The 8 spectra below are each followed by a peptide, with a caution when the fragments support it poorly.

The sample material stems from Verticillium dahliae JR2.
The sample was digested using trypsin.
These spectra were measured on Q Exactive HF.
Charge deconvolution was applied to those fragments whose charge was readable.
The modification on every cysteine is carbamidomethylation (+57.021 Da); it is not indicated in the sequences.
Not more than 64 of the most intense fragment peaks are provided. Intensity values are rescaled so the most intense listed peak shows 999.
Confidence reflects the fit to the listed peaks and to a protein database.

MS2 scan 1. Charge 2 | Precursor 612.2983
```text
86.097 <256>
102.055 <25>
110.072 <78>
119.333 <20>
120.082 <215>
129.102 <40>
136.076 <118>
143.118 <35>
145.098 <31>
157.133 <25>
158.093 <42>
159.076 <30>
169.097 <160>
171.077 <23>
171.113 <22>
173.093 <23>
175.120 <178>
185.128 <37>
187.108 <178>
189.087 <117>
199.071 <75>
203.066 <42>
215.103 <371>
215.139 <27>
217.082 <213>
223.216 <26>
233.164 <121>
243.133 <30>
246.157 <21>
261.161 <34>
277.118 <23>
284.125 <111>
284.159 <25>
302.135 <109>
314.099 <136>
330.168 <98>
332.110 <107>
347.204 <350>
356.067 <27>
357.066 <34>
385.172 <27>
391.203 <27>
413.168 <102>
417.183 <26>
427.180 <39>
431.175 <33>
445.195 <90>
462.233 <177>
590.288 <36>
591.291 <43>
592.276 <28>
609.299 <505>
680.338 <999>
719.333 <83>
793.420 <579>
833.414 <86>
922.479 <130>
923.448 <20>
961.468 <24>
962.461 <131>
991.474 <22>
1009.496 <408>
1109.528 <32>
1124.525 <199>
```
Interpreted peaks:
175.120,y1
246.157,y2
347.204,y3
462.233,y4
609.299,y5
680.338,y6
793.420,y7
1009.496,y9
1124.525,y10
215.103,b2
302.135,b3
431.175,b4
158.093,y1-NH3
591.291,y5-H2O
592.276,y5-NH3
284.125,b3-H2O
413.168,b4-H2O
187.108,a2
145.098,TA-CO internal
157.133,LA-CO internal
173.093,TA internal
185.128,LA internal
189.087,SE-CO internal
199.071,SE-H2O internal
203.066,DS internal
215.139,EL-CO internal
217.082,SE internal
243.133,EL internal
314.099,DSE-H2O internal
330.168,SEL internal
332.110,DSE internal
445.195,DSEL internal
86.097,immonium L/I
102.055,immonium E
120.082,immonium F
Matches:
* VDSELAFDTAR, probability 99%
Modified residues: none; Theoretical neutral mass: 1222.5830 Da; Share of listed intensity explained: 80%; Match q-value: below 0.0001; Observed mass: 1222.582 Da

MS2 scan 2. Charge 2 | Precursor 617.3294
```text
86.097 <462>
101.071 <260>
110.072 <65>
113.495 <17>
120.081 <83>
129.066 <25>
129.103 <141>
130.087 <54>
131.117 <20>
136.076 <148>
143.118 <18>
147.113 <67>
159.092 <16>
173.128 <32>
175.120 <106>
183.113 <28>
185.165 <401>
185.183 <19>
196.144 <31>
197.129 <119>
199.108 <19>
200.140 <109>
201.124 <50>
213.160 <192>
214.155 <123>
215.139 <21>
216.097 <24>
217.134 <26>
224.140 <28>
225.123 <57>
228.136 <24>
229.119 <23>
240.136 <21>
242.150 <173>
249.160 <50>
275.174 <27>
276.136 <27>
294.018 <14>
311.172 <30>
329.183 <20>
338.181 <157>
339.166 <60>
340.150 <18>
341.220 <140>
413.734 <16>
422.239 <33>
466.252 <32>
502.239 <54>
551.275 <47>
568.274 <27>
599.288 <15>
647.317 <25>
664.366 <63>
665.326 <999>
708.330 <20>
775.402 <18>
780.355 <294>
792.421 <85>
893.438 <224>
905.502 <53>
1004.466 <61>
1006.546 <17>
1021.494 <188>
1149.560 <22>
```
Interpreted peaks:
175.120,y1
338.181,y2
568.274,y4
665.326,y5
780.355,y6
893.438,y7
1021.494,y8
213.160,b2
341.220,b3
647.317,y5-H2O
1004.466,y8-NH3
185.165,a2
199.108,PT internal
201.124,ID-CO internal
214.155,LQ-CO internal
229.119,ID internal
242.150,LQ internal
86.097,immonium L/I
101.071,immonium Q
136.076,immonium Y
Matches:
* VLQIDPTEYR, probability 99%
Modified residues: none; Theoretical neutral mass: 1232.6401 Da; Share of listed intensity explained: 70%; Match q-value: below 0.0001; Observed mass: 1232.644 Da

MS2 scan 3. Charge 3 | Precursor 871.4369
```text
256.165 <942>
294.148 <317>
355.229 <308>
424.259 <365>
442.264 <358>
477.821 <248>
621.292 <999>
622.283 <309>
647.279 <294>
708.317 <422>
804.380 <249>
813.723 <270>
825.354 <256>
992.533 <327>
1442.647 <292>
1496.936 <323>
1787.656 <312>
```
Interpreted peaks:
294.148,y2
621.292,y5
708.317,y6
256.165,b3
355.229,b4
442.264,b5
424.259,b5-H2O
Matches:
* AAIVSIAGDSVWATSAGFTVSPTEM(ox)K, probability 60%
* other, probability 40%
Observed mass: 2611.289 Da

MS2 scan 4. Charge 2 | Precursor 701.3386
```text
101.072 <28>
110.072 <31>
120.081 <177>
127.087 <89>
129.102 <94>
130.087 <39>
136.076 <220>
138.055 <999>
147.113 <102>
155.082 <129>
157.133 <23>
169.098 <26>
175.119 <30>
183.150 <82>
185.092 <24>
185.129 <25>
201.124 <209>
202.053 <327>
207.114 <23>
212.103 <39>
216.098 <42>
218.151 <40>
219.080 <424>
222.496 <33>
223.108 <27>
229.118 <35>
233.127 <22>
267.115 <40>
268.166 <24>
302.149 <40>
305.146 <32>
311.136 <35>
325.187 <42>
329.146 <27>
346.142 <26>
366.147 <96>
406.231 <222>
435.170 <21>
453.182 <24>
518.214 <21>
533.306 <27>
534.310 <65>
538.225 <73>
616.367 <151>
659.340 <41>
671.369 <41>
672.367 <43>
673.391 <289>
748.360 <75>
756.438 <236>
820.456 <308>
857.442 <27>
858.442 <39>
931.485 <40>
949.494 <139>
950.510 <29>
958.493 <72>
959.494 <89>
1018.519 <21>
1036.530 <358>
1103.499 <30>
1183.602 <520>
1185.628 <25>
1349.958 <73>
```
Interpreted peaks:
147.113,y1
218.151,y2
406.231,y4
616.367,y6
673.391,y7
820.456,y8
949.494,y9
1036.530,y10
1183.602,y11
219.080,b2
366.147,b3
453.182,b4
129.102,y1-H2O
130.087,y1-NH3
201.124,y2-NH3
931.485,y9-H2O
1018.519,y10-H2O
155.082,b2-CH4SO
302.149,b3-CH4SO
435.170,b4-H2O
268.166,GPI internal
120.081,immonium F
Matches:
* AM(ox)FSEFGPITSAK, probability 99%
Modified residues: oxidation on M2; Theoretical neutral mass: 1400.6646 Da; Share of listed intensity explained: 51%; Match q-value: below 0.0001; Observed mass: 1400.663 Da

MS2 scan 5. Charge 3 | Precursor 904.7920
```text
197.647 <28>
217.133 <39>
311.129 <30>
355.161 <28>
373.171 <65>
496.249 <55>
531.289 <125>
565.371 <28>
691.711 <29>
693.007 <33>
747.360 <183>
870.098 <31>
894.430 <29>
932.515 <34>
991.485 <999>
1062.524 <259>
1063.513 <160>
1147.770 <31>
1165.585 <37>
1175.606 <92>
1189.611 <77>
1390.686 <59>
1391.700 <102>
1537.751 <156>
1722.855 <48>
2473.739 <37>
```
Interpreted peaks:
531.289,y7
747.360,y9
894.430,y10
991.485,y11
496.249,y11^2+
1062.524,y12
1175.606,y13
373.171,b4
932.515,b9
1189.611,b12
1390.686,b15
1537.751,b16
355.161,b4-H2O
Matches:
* TGVDIPIHVDAASGGFIAPFTDAGAGGAK, probability 90%
Modified residues: none; Theoretical neutral mass: 2711.3555 Da; Share of listed intensity explained: 77%; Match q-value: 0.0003; Observed mass: 2711.354 Da

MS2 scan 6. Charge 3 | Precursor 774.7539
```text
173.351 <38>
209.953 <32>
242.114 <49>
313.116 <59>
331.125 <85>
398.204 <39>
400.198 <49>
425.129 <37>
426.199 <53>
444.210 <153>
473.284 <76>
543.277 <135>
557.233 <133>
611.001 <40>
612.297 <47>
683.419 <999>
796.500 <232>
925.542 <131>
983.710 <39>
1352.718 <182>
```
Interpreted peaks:
473.284,y4
683.419,y6
796.500,y7
925.542,y8
1352.718,y12
331.125,b3
444.210,b4
543.277,b5
313.116,b3-H2O
426.199,b4-H2O
242.114,PGS internal
557.233,PGSWE internal
Matches:
* ESNIVIQSVPGSWELPIAVQR, probability 90%
Modified residues: none; Theoretical neutral mass: 2321.2379 Da; Share of listed intensity explained: 88%; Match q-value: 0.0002; Observed mass: 2321.240 Da

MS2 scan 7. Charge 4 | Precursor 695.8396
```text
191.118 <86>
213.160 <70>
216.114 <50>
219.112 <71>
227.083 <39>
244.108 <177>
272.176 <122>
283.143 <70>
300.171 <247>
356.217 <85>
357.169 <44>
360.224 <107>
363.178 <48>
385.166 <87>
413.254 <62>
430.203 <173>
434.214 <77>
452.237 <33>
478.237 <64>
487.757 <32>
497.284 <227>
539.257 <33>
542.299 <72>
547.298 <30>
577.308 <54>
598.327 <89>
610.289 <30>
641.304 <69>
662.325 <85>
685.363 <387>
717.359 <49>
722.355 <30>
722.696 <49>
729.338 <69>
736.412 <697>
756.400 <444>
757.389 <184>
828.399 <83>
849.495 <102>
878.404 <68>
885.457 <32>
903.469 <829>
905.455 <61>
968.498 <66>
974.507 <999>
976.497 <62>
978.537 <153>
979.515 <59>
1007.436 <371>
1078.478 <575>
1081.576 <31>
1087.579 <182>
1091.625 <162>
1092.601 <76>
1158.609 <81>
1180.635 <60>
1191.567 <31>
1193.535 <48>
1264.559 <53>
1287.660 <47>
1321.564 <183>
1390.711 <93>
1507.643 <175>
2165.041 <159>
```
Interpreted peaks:
360.224,y3
497.284,y4
598.327,y5
685.363,y6
756.400,y7
903.469,y8
452.237,y8^2+
974.507,y9
487.757,y9^2+
1087.579,y10
1158.609,y11
1287.660,y12
2165.041,y21
722.355,y21^3+
430.203,b4
885.457,y8-H2O
191.118,AF-CO internal
216.114,WG-CO internal
219.112,AF internal
244.108,WG internal
363.178,PAGH internal
434.214,PAGHA internal
547.298,PAGHAL internal
722.696,y21^3+ M+1
Matches:
* SVWGWPAGHALDSEEAIAFASTHNVK, probability 90%
Modified residues: none; Theoretical neutral mass: 2779.3354 Da; Share of listed intensity explained: 48%; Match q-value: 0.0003; Observed mass: 2779.329 Da

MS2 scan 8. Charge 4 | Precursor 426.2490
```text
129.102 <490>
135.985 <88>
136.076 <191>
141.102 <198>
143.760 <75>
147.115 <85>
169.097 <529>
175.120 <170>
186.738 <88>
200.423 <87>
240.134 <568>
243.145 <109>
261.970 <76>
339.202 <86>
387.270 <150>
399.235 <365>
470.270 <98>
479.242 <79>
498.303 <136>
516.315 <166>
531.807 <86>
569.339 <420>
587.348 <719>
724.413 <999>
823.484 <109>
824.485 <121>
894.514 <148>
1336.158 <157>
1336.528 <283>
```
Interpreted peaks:
175.120,y1
387.270,y3
516.315,y4
587.348,y5
724.413,y6
823.484,y7
894.514,y8
531.807,y10^2+
243.145,b2
399.235,b4
498.303,b5
569.339,b6
141.102,AP-CO internal
169.097,AP internal
240.134,AAP internal
339.202,VAAP internal
Matches:
* NKGVVAAPAAVHAEVLR, probability 99%
Modified residues: none; Theoretical neutral mass: 1700.9686 Da; Share of listed intensity explained: 72%; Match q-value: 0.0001; Observed mass: 1700.967 Da